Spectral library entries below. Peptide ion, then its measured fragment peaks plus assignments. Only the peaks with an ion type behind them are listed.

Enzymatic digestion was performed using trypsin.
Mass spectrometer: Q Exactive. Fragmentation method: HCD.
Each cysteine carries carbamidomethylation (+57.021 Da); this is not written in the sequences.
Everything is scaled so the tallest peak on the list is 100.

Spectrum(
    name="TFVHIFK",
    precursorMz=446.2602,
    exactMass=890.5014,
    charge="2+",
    msms={86.0974: (100.0, "L/I immonium"), 221.1295: (94.7, "a2"), 120.0816: (69.1, "F immonium"), 72.0818: (61.6, "V immonium"), 249.1245: (42.3, "b2"), 129.1030: (41.4, "y1-H2O"), 643.3954: (34.4, "y5"), 84.0818: (31.6, "K-NH3 immonium"), 147.1135: (28.1, "y1"), 74.0611: (23.9, "a1"), 350.2204: (17.7, "int(VHI)"), 544.3268: (15.6, "y4"), 110.0721: (15.1, "H immonium"), 130.0870: (14.0, "y1-NH3"), 294.1826: (13.8, "y2"), 237.1357: (13.3, "int(VH)"), 407.2674: (11.4, "y3"), 251.1514: (10.8, "int(HI)"), 485.2526: (8.0, "b4"), 497.2899: (6.6, "int(FVHI)"), 322.2011: (6.5, "y5 2+"), 395.7372: (5.9, "y6 2+"), 223.1564: (5.5, "int(HI-CO)"), 745.4135: (5.4, "b6"), 790.4644: (4.3, "y6"), 272.6671: (4.3, "y4 2+"), 598.3392: (4.0, "b5"), 727.3997: (3.1, "b6-H2O"), 580.3272: (2.9, "b5-H2O")}
)
Reliability: 0.99